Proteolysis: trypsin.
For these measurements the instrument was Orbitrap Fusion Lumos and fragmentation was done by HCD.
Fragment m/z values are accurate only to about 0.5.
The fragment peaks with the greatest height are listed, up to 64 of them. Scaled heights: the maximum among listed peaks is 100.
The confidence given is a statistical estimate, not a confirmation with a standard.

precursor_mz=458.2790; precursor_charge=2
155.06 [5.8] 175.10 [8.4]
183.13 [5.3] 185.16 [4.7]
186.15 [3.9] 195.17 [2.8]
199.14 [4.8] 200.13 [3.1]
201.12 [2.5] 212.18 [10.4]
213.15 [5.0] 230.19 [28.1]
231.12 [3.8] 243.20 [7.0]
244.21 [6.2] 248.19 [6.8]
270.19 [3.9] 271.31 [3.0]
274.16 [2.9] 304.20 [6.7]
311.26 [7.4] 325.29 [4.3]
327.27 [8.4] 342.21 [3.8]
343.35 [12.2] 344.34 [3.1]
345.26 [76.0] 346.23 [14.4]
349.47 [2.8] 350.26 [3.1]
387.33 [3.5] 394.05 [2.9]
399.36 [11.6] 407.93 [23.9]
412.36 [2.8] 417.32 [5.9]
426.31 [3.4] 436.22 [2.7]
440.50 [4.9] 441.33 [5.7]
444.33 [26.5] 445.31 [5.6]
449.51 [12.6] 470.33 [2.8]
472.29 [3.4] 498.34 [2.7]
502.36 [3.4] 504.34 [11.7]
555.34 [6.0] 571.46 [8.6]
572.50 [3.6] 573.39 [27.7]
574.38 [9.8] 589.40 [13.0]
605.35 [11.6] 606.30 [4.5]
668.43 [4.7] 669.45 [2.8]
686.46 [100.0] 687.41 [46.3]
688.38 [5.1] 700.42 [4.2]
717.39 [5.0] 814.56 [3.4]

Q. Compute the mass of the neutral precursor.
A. Neutral mass: 914.543 Da; formula: (m/z − 1.00728) × 2.

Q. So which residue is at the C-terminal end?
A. The residue is lysine (K).

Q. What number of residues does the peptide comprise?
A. Number of residues: 8.

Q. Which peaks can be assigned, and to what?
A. 248.19 -> y2; 345.26 -> y3; 444.33 -> y4; 573.39 -> y5; 686.46 -> y6; 814.56 -> y7; 407.93 -> y7 2+; 230.19 -> b2; 343.35 -> b3; 472.29 -> b4; 571.46 -> b5; 327.27 -> y3-H2O; 426.31 -> y4-H2O; 555.34 -> y5-H2O; 212.18 -> b2-H2O; 325.29 -> b3-H2O; 449.51 -> parent-H2O 2+; 445.31 -> y4 iso1; 572.50 -> b5 iso1; 574.38 -> y5 iso1; 687.41 -> y6 iso1

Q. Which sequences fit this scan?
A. TKIEVPTK
Match confidence: 99%